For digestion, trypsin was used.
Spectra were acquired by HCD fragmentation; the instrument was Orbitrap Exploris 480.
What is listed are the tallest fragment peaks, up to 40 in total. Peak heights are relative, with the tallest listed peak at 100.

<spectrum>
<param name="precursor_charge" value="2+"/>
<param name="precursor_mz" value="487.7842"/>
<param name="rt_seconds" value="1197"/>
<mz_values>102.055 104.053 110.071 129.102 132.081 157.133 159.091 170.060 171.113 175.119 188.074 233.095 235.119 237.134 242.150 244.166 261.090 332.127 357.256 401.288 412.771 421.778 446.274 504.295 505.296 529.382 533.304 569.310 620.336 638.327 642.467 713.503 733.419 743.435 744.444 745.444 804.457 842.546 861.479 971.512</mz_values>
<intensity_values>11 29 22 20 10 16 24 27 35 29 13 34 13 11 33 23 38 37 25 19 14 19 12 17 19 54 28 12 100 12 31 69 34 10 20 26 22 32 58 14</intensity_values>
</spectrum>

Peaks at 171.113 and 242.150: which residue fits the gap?
The gap comes to 71.037. The residue that fits is alanine (A), residue mass 71.037.

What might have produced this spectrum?
1. LGALSSGLTR [very high]

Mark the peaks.
175.119 = y1; 446.274 = y4; 533.304 = y5; 620.336 = y6; 733.419 = y7; 804.457 = y8; 861.479 = y9; 171.113 = b2; 242.150 = b3